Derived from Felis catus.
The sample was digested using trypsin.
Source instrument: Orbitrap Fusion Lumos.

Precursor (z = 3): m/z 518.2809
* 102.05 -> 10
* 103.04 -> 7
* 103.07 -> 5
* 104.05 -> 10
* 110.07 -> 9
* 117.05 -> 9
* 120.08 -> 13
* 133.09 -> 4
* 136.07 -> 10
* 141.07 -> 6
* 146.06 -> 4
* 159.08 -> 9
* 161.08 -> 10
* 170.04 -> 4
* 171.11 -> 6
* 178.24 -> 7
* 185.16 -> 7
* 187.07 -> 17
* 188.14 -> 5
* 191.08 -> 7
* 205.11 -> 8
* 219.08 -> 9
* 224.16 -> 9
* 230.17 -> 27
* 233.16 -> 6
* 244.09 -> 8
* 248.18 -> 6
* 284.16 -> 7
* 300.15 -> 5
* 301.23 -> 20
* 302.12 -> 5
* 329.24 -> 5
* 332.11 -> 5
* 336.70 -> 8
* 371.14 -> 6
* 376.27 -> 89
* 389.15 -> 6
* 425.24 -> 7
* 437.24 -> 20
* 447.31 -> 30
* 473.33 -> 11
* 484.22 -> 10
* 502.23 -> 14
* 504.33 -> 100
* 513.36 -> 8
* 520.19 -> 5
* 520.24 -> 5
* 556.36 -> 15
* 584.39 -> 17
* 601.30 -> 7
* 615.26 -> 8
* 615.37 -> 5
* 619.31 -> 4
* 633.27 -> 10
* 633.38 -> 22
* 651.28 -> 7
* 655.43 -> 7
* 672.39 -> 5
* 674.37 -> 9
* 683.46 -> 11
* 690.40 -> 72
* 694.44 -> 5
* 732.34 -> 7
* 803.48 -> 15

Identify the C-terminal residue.
It is lysine (K).

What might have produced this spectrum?
1. MSMSTLVLGEGAK(tmt) (confidence 0.99)

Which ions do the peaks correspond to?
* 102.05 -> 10 [Imm-E]
* 103.04 -> 7 [?]
* 103.07 -> 5 [?]
* 104.05 -> 10 [Imm-M]
* 110.07 -> 9 [?]
* 117.05 -> 9 [?]
* 120.08 -> 13 [?]
* 133.09 -> 4 [?]
* 136.07 -> 10 [?]
* 141.07 -> 6 [?]
* 146.06 -> 4 [?]
* 159.08 -> 9 [int GE-28]
* 161.08 -> 10 [?]
* 170.04 -> 4 [?]
* 171.11 -> 6 [int LG]
* 178.24 -> 7 [?]
* 185.16 -> 7 [?]
* 187.07 -> 17 [int GE]
* 188.14 -> 5 [?]
* 191.08 -> 7 [a2]
* 205.11 -> 8 [?]
* 219.08 -> 9 [b2]
* 224.16 -> 9 [y2^2]
* 230.17 -> 27 [whole tag]
* 233.16 -> 6 [?]
* 244.09 -> 8 [int GEG]
* 248.18 -> 6 [?]
* 284.16 -> 7 [?]
* 300.15 -> 5 [int LGE]
* 301.23 -> 20 [?]
* 302.12 -> 5 [?]
* 329.24 -> 5 [?]
* 332.11 -> 5 [b3-18]
* 336.70 -> 8 [y5-18^2]
* 371.14 -> 6 [?]
* 376.27 -> 89 [y1]
* 389.15 -> 6 [?]
* 425.24 -> 7 [?]
* 437.24 -> 20 [?]
* 447.31 -> 30 [y2]
* 473.33 -> 11 [?]
* 484.22 -> 10 [?]
* 502.23 -> 14 [?]
* 504.33 -> 100 [y3]
* 513.36 -> 8 [?]
* 520.19 -> 5 [b5-18]
* 520.24 -> 5 [?]
* 556.36 -> 15 [?]
* 584.39 -> 17 [?]
* 601.30 -> 7 [?]
* 615.26 -> 8 [?]
* 615.37 -> 5 [y4-18]
* 619.31 -> 4 [?]
* 633.27 -> 10 [b6-18]
* 633.38 -> 22 [y4]
* 651.28 -> 7 [b6]
* 655.43 -> 7 [?]
* 672.39 -> 5 [y5-18]
* 674.37 -> 9 [?]
* 683.46 -> 11 [?]
* 690.40 -> 72 [y5]
* 694.44 -> 5 [?]
* 732.34 -> 7 [b7-18]
* 803.48 -> 15 [y6]

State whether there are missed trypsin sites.
None were missed.